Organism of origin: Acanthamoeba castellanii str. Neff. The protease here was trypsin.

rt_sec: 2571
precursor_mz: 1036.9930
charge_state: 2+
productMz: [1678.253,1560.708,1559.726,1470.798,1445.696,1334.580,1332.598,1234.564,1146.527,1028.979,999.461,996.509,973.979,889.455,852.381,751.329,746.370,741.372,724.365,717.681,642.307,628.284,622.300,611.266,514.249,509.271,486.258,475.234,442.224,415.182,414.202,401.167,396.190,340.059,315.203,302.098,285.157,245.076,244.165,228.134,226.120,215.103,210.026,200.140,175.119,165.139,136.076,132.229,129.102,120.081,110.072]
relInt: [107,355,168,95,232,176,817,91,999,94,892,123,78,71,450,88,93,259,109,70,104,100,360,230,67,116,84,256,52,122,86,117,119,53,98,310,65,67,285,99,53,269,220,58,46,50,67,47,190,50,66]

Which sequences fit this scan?
VDEGLNLWFFTEFC(cam)APK (0.99)

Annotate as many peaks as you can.
244.165,y2
315.203,y3
475.234,y4
622.300,y5
751.329,y6
852.381,y7
999.461,y8
1146.527,y9
1332.598,y10
1445.696,y11
1559.726,y12
215.103,b2
401.167,b4
514.249,b5
628.284,b6
741.372,b7
129.102,y1-H2O
611.266,b6-NH3
724.365,b7-NH3
486.258,a5
200.140,LN-CO internal
228.134,LN internal
245.076,DE internal
285.157,GLN internal
302.098,DEG internal
396.190,FFT internal
415.182,DEGL internal
120.081,imm F

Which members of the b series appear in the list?
b2, b4, b5, b6 and b7.

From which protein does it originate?
Pyridoxamine 5'phosphate oxidase family superfamily protein (ACA1_170220, L8HFI3), residues 50 to 66.